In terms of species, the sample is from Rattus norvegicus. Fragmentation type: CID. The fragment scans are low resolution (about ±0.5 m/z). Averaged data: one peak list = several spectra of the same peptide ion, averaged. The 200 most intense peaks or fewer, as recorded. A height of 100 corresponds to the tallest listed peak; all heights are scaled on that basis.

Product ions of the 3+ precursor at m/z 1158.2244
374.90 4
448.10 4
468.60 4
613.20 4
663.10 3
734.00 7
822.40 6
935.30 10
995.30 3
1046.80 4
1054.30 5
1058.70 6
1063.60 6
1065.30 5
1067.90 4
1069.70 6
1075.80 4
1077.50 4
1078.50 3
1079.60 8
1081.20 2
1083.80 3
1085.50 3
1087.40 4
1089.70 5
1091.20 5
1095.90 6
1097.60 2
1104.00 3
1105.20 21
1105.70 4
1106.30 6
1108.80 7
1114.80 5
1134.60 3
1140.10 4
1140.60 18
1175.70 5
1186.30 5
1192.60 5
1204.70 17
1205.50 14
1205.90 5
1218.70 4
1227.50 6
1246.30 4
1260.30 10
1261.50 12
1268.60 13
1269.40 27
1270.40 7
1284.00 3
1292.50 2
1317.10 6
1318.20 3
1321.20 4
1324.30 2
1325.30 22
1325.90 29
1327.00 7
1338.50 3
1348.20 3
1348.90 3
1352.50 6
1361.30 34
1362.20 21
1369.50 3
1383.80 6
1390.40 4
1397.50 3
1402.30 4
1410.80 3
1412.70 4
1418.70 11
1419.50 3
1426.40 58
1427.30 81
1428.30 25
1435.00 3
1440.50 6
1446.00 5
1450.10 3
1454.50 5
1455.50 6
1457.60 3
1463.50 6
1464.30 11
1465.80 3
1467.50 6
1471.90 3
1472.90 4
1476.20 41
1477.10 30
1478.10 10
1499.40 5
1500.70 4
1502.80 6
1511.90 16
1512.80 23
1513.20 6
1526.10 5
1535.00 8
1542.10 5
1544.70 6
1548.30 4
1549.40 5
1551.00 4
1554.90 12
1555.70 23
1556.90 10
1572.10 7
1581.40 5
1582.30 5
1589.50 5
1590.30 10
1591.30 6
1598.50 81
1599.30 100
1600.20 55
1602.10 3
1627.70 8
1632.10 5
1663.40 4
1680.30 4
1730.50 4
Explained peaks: 822.40 = b8 | 935.30 = b9 | 1063.60 = b10 | 1085.50 = y10 | 1105.70 = y20++ | 1192.60 = b11 | 1269.40 = y23++ | 1325.90 = y24++ | 1361.30 = y25++ or y12 | 1427.30 = y26++ | 1555.70 = y29++ | 1590.30 = y30-H2O++ | 1599.30 = y30++
ID: FQSSAVMALQEACEAYLVGLFEDTNLCAIHAK (0.90)
Monoisotopic mass: 3471.6513 Da
Matched intensity: 27%
Bonds covered: 9 of 31
Protein: Histone H3.1 (Q6LED0)
Location: 85-116